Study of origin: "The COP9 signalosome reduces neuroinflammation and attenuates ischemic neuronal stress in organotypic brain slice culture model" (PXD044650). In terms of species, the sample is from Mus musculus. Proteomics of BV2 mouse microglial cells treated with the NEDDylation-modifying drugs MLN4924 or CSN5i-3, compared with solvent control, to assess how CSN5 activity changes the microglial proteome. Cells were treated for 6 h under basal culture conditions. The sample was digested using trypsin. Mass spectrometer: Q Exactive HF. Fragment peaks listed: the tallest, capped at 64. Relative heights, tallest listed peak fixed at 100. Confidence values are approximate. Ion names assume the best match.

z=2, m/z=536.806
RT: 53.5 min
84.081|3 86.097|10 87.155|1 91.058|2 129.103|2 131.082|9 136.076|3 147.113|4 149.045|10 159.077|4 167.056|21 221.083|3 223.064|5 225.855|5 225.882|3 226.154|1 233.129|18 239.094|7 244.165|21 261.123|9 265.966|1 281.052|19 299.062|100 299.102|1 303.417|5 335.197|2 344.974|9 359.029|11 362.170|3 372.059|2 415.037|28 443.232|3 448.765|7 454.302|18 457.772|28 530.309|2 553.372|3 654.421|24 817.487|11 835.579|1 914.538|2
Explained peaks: {"y_1 +K": 147.113, "y_2 +P": 244.165, "y_4 +PL": 454.302, "y_5 +V": 553.372, "y_6 +T": 654.421, "y_7 +Y": 817.487, "y_8 +P": 914.538, "y_8^2": 457.772, "b_2 +SA": 159.077, "y_1-H2O": 129.103, "y_2-H2O": 226.154, "y_8-H2O^2": 448.765, "a_2": 131.082, "internal-PYT": 362.170, "immonium K-NH3": 84.081, "immonium L/I": 86.097, "immonium Y": 136.076}
Peptide: SAPYTVPLPK (0.99)
Elemental formula: C51H81N11O14 | Calculated mass: 1071.5964 Da | Matched intensity: 37% | From protein: MICOS complex subunit Mic60 (Immt, Q8CAQ8) | Position in protein: 92-101 | Species: Mus musculus | Observed mass: 1071.597 Da | Termini: one end was not made by the enzyme | Residues whose order the peaks leave open: S1-A2, P7-L8